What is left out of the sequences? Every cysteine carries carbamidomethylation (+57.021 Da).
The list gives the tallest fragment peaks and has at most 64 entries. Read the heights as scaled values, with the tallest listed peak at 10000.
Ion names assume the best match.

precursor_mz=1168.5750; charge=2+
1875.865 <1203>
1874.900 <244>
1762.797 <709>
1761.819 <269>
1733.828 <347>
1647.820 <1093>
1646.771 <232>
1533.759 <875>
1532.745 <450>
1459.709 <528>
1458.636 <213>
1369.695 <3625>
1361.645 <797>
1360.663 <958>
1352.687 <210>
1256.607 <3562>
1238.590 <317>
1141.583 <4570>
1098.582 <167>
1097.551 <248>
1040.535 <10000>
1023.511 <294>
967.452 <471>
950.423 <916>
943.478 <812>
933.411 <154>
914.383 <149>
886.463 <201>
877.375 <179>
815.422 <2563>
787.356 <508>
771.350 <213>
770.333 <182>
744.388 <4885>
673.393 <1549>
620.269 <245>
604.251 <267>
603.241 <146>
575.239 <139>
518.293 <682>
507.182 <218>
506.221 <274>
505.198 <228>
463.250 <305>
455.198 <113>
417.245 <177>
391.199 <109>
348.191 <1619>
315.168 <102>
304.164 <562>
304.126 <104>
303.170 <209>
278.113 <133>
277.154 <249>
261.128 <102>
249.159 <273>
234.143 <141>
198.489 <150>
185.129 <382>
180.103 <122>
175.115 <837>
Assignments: 304.164 y2, 417.245 y3, 518.293 y4, 744.388 y6, 815.422 y7, 886.463 y8, 943.478 y9, 1040.535 y10, 1141.583 y11, 1256.607 y12, 1369.695 y13, 1532.745 y14, 1761.819 y16, 1875.865 y17, 185.129 b2, 348.191 b3, 967.452 b8, 1023.511 y10-NH3, 1238.590 y12-H2O, 787.356 b7-NH3, 950.423 b8-NH3, 249.159 internal LY-CO, 277.154 internal LY, 278.113 internal NY, 391.199 internal YLN, 506.221 internal YLND, 507.182 internal NDNY
Plausible peptides:
  ALYLNDNYLDTPGAAPETIER, probability 99%
PTMs: none | Theoretical neutral mass: 2335.1332 Da | Precursor error: +1.0 ppm | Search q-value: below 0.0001 | Protein: Rab GDP dissociation inhibitor (SMACR_01701, A0A8S9A132) | Position in protein: 200-220 | Residues the ladder does not order: A1-L2, D6-N7, P16-E17, E20-R21

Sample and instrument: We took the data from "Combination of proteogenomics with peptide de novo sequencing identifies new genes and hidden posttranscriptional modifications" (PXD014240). This one is from Sordaria macrospora. Sample details: strain: R19027 (wild type); genotype: wild type; genome: PRJNA391581; material: mycelium; time: 7 days; medium: BMM liquid medium; method: trypsin digestion, pH 8. Proteolysis was carried out with trypsin.